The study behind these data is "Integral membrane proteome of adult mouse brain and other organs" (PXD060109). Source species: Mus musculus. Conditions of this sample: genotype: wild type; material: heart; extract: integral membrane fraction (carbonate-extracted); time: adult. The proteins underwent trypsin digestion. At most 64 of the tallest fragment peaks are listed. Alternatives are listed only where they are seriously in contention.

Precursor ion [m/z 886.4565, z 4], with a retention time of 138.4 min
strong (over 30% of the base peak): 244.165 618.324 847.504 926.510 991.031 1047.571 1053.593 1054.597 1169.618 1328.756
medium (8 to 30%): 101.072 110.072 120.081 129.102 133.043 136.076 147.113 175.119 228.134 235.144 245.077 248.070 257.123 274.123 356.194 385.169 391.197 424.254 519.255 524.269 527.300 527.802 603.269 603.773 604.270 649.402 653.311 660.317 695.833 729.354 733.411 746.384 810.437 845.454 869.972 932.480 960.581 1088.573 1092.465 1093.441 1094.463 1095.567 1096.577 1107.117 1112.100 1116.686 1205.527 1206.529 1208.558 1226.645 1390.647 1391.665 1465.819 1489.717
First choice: YVQQVQVSC[+57.0215]LDELEIC[+57.0215]IHPDGVIPTLTFLR (high, 99%)
PTMs: carbamidomethylation on C9 and carbamidomethylation on C16; Protein's organism: Mus musculus; Residues the ladder does not order: Y1-Q3, C9-L10, C16-I17, P19-D20, G21-V22, P24-T25, L26-L29
Annotated peaks:
101.072,immonium Q
110.072,immonium H
120.081,immonium F
133.043,immonium C(cam)
136.076,immonium Y
175.119,y(1)
228.134,internal VQ
235.144,a(2)
245.077,internal DE
248.070,internal SC[+57.0215]
257.123,internal QQ
274.123,internal C[+57.0215]L
356.194,internal VQQ
391.197,b(3)
424.254,y(7)++
519.255,b(4)
618.324,b(5)
649.402,y(5)
729.354,b(6)-NH3
733.411,y(13)++
746.384,b(6)
845.454,b(7)
847.504,y(7)
869.972,y(15)++
926.510,y(16)++
932.480,b(8)
960.581,y(8)
991.031,y(17)++
1047.571,y(18)++
1112.100,y(19)++
1116.686,y(10)
1169.618,y(20)++
1328.756,y(12)
1465.819,y(13)